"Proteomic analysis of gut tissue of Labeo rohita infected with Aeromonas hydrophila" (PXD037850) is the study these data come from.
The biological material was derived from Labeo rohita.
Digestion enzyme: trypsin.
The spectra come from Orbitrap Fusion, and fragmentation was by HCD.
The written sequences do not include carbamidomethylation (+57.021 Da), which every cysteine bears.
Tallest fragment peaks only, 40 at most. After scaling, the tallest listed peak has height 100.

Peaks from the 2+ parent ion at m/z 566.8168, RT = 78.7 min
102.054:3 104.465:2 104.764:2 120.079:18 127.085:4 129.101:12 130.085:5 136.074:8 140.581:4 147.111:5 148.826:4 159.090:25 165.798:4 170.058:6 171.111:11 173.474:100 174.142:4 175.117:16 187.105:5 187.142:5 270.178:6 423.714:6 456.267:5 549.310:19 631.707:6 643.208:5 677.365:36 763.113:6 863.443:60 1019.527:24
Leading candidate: LGVWQNFIR
ID confidence: 99%
Modifications: none
Elemental formula: C54H81N15O12
Calculated mass: 1131.6189 Da
Precursor error: +0.1 ppm
Explained intensity: 53%
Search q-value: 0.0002
Neutral mass: 1131.619 Da
Stretches of unproven order: N6-I8
Labelled peaks: y1 175.117, y4 549.310, y5 677.365, y6 863.443, y8 1019.527, b2 171.111, b3 270.178, y6-17^2 423.714, Imm-F 120.079, Imm-W 159.090